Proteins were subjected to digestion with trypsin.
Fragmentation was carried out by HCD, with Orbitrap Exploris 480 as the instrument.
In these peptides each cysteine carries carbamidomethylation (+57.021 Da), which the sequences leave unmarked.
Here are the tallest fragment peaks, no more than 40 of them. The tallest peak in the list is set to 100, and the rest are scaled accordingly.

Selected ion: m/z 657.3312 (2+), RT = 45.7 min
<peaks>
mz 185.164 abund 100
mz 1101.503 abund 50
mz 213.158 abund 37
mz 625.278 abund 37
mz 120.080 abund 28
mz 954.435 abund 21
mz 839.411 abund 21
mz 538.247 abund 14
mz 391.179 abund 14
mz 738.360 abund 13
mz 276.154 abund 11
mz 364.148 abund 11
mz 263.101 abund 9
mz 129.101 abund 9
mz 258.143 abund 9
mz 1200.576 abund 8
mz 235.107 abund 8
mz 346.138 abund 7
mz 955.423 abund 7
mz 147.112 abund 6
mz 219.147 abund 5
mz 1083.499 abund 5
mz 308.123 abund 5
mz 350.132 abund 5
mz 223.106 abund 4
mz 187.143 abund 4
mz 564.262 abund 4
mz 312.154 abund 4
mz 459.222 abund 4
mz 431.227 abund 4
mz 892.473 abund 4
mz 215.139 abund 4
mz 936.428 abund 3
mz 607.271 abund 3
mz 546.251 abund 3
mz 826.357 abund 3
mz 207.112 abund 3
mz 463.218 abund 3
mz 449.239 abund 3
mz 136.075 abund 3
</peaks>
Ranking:
1) IVFDTISFDEK (99%)
Chemical formula: C61H92N12O20
Error: -5.5 ppm
Matched intensity: 90%
Backbone bonds with an ion: 10 of 10
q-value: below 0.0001
Neutral mass: 1312.648 Da
Stretches of unproven order: none
Peak identities:
<peaks>
mz 185.164 abund 100 "a2"
mz 1101.503 abund 50 "y9"
mz 213.158 abund 37 "b2"
mz 625.278 abund 37 "y5"
mz 120.080 abund 28 "F immonium"
mz 954.435 abund 21 "y8"
mz 839.411 abund 21 "y7"
mz 538.247 abund 14 "y4"
mz 391.179 abund 14 "y3"
mz 738.360 abund 13 "y6"
mz 276.154 abund 11 "y2"
mz 364.148 abund 11 "int. FDT"
mz 263.101 abund 9 "int. FD"
mz 129.101 abund 9 "y1-H2O"
mz 258.143 abund 9 "y2-H2O"
mz 1200.576 abund 8 "y10"
mz 235.107 abund 8 "int. SF"
mz 346.138 abund 7 "int. FDT-H2O"
mz 955.423 abund 7 "none"
mz 147.112 abund 6 "y1"
mz 219.147 abund 5 "none"
mz 1083.499 abund 5 "y9-H2O"
mz 308.123 abund 5 "none"
mz 350.132 abund 5 "int. SFD"
mz 223.106 abund 4 "none"
mz 187.143 abund 4 "int. TI-CO"
mz 564.262 abund 4 "none"
mz 312.154 abund 4 "none"
mz 459.222 abund 4 "none"
mz 431.227 abund 4 "none"
mz 892.473 abund 4 "none"
mz 215.139 abund 4 "int. TI"
mz 936.428 abund 3 "y8-H2O"
mz 607.271 abund 3 "y5-H2O"
mz 546.251 abund 3 "none"
mz 826.357 abund 3 "none"
mz 207.112 abund 3 "int. SF-CO"
mz 463.218 abund 3 "int. VFDT"
mz 449.239 abund 3 "int. TISF"
mz 136.075 abund 3 "none"
</peaks>